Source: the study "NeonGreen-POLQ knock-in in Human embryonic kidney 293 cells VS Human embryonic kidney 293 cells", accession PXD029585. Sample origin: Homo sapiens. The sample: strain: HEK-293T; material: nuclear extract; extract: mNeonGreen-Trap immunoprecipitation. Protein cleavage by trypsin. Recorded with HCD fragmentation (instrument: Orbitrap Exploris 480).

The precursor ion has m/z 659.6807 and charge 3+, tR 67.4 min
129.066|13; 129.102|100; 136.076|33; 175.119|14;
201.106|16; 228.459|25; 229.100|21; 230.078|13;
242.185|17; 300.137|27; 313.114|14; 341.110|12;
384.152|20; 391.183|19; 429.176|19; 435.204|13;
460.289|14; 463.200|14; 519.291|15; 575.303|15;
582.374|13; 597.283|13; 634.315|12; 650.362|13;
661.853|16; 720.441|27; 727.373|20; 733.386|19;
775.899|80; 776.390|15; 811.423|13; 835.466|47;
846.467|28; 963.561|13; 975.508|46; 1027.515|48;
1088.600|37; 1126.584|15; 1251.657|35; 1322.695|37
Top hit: VRLNVSQDDVLYALKDE, fairly confident
Mods: none
Molecular formula: C86H141N23O30
Cleavages seen: 5 of 16
Protein: Origin recognition complex subunit 1 (ORC1, Q13415)
Neutral mass: 1976.020 Da
Assigned peaks:
Y immonium: 136.076
y3: 391.183
y5: 575.303
b5: 582.374
b9: 1027.515
b10: 1126.584